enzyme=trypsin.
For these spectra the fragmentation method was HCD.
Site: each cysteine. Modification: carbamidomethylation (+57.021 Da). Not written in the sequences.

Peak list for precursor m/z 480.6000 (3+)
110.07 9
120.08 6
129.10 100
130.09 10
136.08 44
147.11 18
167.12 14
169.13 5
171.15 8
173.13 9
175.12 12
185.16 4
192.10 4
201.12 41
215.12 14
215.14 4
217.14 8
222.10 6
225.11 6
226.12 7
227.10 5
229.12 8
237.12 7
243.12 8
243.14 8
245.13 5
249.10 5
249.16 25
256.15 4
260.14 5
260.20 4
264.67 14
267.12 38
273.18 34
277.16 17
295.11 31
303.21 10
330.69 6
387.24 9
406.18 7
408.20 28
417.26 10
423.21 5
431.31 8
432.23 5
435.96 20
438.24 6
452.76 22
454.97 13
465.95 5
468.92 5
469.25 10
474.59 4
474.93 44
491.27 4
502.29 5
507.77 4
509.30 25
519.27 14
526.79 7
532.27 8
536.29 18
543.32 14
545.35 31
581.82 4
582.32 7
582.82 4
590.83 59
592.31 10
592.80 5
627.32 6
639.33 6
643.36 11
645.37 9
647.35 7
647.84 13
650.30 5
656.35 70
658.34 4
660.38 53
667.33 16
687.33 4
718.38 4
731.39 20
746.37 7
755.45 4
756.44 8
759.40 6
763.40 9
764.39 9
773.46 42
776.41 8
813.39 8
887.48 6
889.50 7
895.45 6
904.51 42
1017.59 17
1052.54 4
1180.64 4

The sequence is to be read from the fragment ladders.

Precursor m/z 480.6000, charge 3+, neutral mass 1438.778 Da.

From a start of water plus a proton (19.018), the y ions read from the C-terminal end:
y1 147.11: +128.09 = K
y2 303.21: +156.10 = R
y3 431.31: +128.10 = K
y4 545.35: +114.04 = N
y5 660.38: +115.03 = D
y6 773.46: +113.08 = L/I
y7 904.51: +131.05 = M
y8 1017.59: +113.08 = L/I
Spacing between the final y ion and MH+: 422.20 = an unread stretch

Series: b; read from: N-terminus; start: a proton (1.007):
b2 260.14: +259.13 = a gap that could be K + M
b3 423.21: +163.07 = Y
b4 536.29: +113.08 = L/I
b5 667.33: +131.04 = M
b7 895.45: +228.12 = a gap that could be D + L/I, or E + V

Partial sequence: [259.13 Da]YLMLDNKRK. Each L may be isoleucine.

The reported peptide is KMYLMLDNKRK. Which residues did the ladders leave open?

The gap of 259.13 is KM, calculated 259.135.
Total: 1438.779 Da calculated, 1438.778 Da from the precursor.

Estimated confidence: high, 90%
Peak assignments: 129.10 (y1-H2O), 656.35 (y10++), 590.83 (y9++), 660.38 (y5), 474.93 (parent-NH3+++), 136.08 (immonium Y), 773.46 (y6), 904.51 (y7), 201.12 (internal LD-CO), 267.12 (internal MY-CO), 273.18 (y4++), 545.35 (y4), 295.11 (internal MY), 408.20 (internal MYL), 249.16 (internal YL-CO), 509.30 (y8++), 452.76 (y7++), 147.11 (y1), 536.29 (b4), 277.16 (internal YL), 1017.59 (y8), 667.33 (b5), 519.27 (b4-NH3), 264.67 (y4-NH3++), 647.84 (y10-NH3++), 643.36 (y5-NH3), 130.09 (y1-NH3), 303.21 (y2), 763.40 (b6-NH3), 387.24 (y6++), 431.31 (y3), 243.12 (b2-NH3), 756.44 (y6-NH3), 229.12 (internal LD), 217.14 (internal LM-CO), 406.18 (b3-NH3), 647.35 (b10++), 330.69 (y5++), 887.48 (y7-NH3), 895.45 (b7), 650.30 (b5-NH3), 245.13 (internal LM), 260.14 (b2), 423.21 (b3), 755.45 (y6-H2O)